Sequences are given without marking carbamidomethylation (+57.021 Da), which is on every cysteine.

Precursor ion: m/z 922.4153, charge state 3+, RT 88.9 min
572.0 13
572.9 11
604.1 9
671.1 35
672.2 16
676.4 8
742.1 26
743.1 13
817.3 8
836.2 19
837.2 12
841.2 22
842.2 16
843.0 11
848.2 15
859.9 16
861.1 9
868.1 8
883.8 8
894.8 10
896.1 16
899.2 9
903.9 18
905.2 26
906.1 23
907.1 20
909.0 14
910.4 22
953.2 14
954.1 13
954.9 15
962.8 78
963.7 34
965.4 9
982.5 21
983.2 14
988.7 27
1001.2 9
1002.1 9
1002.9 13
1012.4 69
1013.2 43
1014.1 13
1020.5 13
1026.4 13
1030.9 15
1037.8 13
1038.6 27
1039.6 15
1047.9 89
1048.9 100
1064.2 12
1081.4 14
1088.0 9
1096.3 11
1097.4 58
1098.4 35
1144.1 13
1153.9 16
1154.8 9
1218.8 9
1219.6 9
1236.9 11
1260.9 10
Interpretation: DDVELVAVNDPFITTDYMTYM(ox)FK, carrying a sodium ion in place of a proton (+21.982 Da) at an undetermined site
ID confidence: possible, 40%
Fragment annotation:
572.0 13 b5+
572.9 11 unassigned
604.1 9 y4+
671.1 35 b6+
672.2 16 b6+ 13C
676.4 8 unassigned
742.1 26 b7+
743.1 13 b7+ 13C
817.3 8 unassigned
836.2 19 y6+
837.2 12 unassigned
841.2 22 b8+
842.2 16 unassigned
843.0 11 unassigned
848.2 15 unassigned
859.9 16 unassigned
861.1 9 unassigned
868.1 8 unassigned
883.8 8 b16++
894.8 10 unassigned
896.1 16 unassigned
899.2 9 unassigned
903.9 18 unassigned
905.2 26 unassigned
906.1 23 unassigned
907.1 20 unassigned
909.0 14 unassigned
910.4 22 unassigned
953.2 14 unassigned
954.1 13 unassigned
954.9 15 unassigned
962.8 78 y15++
963.7 34 unassigned
965.4 9 b17++
982.5 21 unassigned
983.2 14 unassigned
988.7 27 unassigned
1001.2 9 unassigned
1002.1 9 unassigned
1002.9 13 unassigned
1012.4 69 y16++
1013.2 43 unassigned
1014.1 13 unassigned
1020.5 13 unassigned
1026.4 13 unassigned
1030.9 15 b18++
1037.8 13 unassigned
1038.6 27 unassigned
1039.6 15 unassigned
1047.9 89 y17++
1048.9 100 unassigned
1064.2 12 unassigned
1081.4 14 b19++
1088.0 9 unassigned
1096.3 11 y8-H2O+
1097.4 58 y18++
1098.4 35 unassigned
1144.1 13 unassigned
1153.9 16 y19++ or b20-H2O++
1154.8 9 unassigned
1218.8 9 unassigned
1219.6 9 unassigned
1236.9 11 unassigned
1260.9 10 unassigned

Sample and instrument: Protease: trypsin. Fragmentation used: CID. The fragment scans are low resolution (about ±0.5 m/z).